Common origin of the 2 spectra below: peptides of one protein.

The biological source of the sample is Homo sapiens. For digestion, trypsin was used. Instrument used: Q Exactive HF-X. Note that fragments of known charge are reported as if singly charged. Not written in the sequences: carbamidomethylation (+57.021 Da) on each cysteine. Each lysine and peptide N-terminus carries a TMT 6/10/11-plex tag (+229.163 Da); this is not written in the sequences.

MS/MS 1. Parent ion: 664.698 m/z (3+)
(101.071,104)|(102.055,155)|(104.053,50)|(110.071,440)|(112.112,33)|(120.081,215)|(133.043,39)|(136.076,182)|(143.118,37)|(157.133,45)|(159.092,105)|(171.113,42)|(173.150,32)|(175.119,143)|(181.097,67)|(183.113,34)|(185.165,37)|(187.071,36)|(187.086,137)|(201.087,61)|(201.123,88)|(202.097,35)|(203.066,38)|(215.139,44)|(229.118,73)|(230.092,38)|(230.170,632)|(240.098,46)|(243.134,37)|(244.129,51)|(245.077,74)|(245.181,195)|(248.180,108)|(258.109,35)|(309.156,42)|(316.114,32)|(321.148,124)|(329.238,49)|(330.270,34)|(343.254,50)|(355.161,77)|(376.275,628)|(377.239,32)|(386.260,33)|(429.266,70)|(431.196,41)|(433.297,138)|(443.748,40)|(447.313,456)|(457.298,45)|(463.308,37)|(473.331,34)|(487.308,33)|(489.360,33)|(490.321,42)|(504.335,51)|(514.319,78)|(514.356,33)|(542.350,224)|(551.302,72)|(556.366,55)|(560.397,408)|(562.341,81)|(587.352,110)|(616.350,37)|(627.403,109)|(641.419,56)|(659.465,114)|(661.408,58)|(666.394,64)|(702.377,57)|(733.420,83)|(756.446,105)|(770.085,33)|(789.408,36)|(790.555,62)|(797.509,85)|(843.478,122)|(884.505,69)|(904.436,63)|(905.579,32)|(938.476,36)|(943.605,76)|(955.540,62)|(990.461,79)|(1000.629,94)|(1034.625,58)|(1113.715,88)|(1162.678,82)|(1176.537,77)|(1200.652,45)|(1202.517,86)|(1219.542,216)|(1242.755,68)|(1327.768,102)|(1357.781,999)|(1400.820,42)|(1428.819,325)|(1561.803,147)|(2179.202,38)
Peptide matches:
1. VQGLEQAVDNFEGK	very high, 99%
Fragment assignments:
| m/z | ion |
|---|---|
| 101.071 | immonium Q |
| 102.055 | immonium E |
| 120.081 | immonium F |
| 230.170 | tag ion |
| 329.238 | b1+ |
| 376.275 | y1+ |
| 433.297 | y2+ |
| 457.298 | b2+ |
| 514.319 | b3+ |
| 562.341 | y3+ |
| 627.403 | b4+ |
| 756.446 | b5+ |
| 884.505 | b6+ |
| 938.476 | y6+ |
| 955.540 | b7+ |

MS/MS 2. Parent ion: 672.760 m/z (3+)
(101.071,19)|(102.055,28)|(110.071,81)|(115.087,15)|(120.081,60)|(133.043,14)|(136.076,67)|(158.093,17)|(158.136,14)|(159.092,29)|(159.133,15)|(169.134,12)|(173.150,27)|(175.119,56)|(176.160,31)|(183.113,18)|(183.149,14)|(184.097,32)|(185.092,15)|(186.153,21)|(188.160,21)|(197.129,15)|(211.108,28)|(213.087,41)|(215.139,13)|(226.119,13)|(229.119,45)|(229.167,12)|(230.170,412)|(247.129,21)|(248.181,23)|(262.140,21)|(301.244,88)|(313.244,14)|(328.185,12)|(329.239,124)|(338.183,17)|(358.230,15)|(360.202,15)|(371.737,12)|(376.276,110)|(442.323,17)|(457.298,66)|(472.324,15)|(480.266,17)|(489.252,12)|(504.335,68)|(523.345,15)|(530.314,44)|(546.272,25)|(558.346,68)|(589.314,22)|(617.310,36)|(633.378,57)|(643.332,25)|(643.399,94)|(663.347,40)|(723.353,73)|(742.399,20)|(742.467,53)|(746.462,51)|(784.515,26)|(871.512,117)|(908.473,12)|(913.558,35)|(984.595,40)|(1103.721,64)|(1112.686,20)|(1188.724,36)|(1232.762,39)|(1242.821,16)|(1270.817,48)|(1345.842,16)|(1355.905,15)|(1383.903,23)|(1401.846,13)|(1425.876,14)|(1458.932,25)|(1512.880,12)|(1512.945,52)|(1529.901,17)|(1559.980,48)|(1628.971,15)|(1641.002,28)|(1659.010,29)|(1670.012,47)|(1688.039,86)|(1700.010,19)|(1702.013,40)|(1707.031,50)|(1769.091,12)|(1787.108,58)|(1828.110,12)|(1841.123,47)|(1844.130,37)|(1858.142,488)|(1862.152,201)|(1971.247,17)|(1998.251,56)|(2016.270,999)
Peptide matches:
1. VQTILEKLEQK	very high, 99%
Fragment assignments:
| m/z | ion |
|---|---|
| 101.071 | immonium Q |
| 102.055 | immonium E |
| 230.170 | tag ion |
| 301.244 | a1+ |
| 329.239 | b1+ |
| 376.276 | y1+ |
| 457.298 | b2+ |
| 504.335 | y2+ |
| 558.346 | b3+ |
| 633.378 | y3+ |
| 746.462 | y4+ |
| 784.515 | b5+ |
| 913.558 | b6+ |
| 1103.721 | y5+ |
| 1232.762 | y6+ |
| 1242.821 | a7+ |
| 1270.817 | b7+ |
| 1345.842 | y7+ |
| 1355.905 | a8+ |
| 1383.903 | b8+ |
| 1458.932 | y8+ |
| 1512.945 | b9+ |
| 1559.980 | y9+ |
| 1641.002 | b10+ |
| 1688.039 | y10+ |
| 2016.270 | p+ |

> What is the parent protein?
BAG family molecular chaperone regulator 3 (BAG3, O95817).

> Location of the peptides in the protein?
VQGLEQAVDNFEGK (432-445), VQTILEKLEQK (487-497).

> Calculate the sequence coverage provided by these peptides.
They cover 4% of the protein, 25 of its 575 residues.